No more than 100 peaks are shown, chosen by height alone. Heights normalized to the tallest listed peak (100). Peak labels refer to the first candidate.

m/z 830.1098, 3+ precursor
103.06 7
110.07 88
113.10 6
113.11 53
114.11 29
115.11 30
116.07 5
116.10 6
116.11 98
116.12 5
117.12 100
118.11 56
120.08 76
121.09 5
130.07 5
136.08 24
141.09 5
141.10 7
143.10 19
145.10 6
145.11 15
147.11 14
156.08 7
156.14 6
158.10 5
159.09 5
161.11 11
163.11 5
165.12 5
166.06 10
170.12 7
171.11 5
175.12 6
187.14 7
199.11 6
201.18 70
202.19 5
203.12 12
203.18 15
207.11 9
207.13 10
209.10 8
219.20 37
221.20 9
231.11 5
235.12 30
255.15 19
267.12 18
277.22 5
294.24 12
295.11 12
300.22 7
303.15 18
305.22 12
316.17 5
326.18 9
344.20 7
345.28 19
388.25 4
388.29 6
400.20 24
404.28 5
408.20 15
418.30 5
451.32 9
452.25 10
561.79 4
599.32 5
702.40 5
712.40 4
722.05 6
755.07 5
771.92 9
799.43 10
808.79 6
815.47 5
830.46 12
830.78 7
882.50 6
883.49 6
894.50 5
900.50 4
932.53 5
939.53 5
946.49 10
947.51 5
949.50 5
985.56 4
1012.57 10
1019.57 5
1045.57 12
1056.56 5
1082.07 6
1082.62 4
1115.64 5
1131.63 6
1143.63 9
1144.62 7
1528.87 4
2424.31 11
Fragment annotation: 110.07: imm. H; 113.11: tag reporter; 114.11: tag reporter; 115.11: tag reporter; 116.10: tag reporter; 116.11: tag reporter; 116.12: tag reporter; 117.12: tag reporter; 118.11: tag reporter; 136.08: imm. Y; 303.15: y2; 305.22: intact tag; 400.20: y3; 452.25: b1; 599.32: b2; 712.40: b3; 771.92: y10 2+; 799.43: b4; 882.50: b5-CH4SO; 946.49: b5; 1144.62: b7
Leading candidate: [+304.2054]-M[+15.9949]FLSFPTTK[+304.2054]TYFPHF
Confidence: about even, 60%

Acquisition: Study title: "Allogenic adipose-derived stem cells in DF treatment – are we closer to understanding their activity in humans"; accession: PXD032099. Derived from Homo sapiens. Recorded for this sample: material: wound scraping; clinical group: neuropathic diabetic foot ulcer. Cleavage enzyme: trypsin. MS instrument: Q Exactive. Fragment m/z values are singly charged equivalents where a charge could be assigned, and as recorded otherwise.